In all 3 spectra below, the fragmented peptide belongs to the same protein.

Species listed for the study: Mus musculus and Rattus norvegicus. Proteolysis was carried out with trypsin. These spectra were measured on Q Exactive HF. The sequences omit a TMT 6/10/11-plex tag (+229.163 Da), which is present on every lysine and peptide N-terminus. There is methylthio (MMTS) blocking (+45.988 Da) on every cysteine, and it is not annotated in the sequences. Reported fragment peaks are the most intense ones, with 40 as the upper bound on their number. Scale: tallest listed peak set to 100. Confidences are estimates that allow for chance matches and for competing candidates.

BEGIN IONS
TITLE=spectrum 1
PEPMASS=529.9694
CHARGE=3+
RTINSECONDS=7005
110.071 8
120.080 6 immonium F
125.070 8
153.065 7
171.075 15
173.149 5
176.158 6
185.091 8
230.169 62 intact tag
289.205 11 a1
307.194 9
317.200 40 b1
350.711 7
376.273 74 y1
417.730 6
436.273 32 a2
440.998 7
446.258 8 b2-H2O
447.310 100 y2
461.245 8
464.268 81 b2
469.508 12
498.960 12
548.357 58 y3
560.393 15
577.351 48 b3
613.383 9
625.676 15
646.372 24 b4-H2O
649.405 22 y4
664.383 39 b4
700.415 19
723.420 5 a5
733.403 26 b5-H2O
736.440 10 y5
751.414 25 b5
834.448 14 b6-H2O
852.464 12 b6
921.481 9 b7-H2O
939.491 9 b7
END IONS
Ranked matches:
1. SFLSSTSTTAK (prob. 99%)

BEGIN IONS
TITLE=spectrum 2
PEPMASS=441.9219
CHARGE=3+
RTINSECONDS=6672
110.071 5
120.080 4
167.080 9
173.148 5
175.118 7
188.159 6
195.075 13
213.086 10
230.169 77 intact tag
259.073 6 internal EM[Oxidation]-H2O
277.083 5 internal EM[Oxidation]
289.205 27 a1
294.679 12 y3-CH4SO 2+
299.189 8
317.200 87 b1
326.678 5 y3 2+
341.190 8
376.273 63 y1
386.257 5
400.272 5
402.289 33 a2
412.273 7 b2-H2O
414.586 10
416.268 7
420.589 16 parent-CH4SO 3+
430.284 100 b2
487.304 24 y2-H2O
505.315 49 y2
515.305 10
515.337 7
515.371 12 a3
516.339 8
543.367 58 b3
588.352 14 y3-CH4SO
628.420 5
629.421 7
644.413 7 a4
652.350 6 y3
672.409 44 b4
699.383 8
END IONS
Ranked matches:
1. SLLEM[Oxidation]EK (prob. 99%)

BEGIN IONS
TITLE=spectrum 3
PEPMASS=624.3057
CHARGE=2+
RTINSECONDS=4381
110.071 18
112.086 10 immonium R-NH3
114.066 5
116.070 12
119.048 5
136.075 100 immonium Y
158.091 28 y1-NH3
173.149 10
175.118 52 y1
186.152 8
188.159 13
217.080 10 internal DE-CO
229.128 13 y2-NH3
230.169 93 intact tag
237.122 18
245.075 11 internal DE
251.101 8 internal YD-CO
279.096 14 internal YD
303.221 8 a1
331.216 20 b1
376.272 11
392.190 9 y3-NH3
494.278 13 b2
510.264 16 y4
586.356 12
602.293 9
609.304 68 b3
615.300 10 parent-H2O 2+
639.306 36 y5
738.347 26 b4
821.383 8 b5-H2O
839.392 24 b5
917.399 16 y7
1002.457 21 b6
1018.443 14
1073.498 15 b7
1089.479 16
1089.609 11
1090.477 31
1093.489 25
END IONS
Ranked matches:
1. TYDETYAR (prob. 99%)

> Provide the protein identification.
Protein phosphatase 1 regulatory subunit 12A (Ppp1r12a, Q10728, Rattus norvegicus).

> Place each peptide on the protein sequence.
SFLSSTSTTAK (585-595), TYDETYAR (762-769), SLLEMEK (980-986).

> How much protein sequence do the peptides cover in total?
26 of 1032 residues; coverage 3%.